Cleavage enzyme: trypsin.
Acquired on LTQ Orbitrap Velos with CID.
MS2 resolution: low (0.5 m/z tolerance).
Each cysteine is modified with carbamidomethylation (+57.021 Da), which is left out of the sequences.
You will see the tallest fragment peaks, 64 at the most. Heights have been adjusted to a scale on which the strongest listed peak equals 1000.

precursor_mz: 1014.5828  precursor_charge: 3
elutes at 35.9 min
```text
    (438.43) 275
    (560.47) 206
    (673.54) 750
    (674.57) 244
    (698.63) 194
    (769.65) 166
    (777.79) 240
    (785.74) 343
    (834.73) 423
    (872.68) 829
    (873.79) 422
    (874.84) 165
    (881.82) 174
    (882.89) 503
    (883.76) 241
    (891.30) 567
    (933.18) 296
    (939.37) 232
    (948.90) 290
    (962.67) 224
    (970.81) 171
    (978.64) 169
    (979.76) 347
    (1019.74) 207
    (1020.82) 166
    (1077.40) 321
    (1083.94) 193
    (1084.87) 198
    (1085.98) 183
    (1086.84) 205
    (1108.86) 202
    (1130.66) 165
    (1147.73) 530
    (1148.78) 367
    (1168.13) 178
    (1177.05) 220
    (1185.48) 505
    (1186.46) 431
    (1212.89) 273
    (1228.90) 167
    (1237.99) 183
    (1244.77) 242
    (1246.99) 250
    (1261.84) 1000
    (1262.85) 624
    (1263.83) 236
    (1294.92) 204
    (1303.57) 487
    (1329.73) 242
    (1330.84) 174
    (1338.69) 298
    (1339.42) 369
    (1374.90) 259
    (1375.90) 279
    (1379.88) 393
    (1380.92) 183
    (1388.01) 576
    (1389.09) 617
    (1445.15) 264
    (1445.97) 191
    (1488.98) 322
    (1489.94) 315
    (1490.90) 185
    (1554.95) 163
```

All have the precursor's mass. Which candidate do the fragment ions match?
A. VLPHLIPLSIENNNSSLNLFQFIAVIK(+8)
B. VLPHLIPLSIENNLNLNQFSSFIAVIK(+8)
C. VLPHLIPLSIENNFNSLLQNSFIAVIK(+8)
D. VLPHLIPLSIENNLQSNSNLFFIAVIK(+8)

Answer: B

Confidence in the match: 0.99
Fragment annotation:
| m/z | ion |
|---|---|
| 438.43 | y4 |
| 560.47 | b5 |
| 673.54 | b6 |
| 674.57 | b6+i |
| 698.63 | y6 |
| 777.79 | b14²⁺ |
| 785.74 | y7 |
| 834.73 | b15²⁺ |
| 872.68 | y8 |
| 873.79 | y8+i |
| 891.30 | b16²⁺ |
| 939.37 | b17-H2O²⁺ |
| 970.81 | b9 |
| 1019.74 | y9 |
| 1020.82 | y9+i |
| 1083.94 | b10 |
| 1147.73 | y10 |
| 1148.78 | y10+i |
| 1185.48 | y21²⁺ |
| 1212.89 | b11 |
| 1244.77 | y11-NH3 |
| 1261.84 | y11 |
| 1262.85 | y11+i |
| 1338.69 | b24²⁺ |
| 1374.90 | y12 |
| 1375.90 | y12+i |
| 1388.01 | b25²⁺ |
| 1488.98 | y13 |
| 1489.94 | y13+i |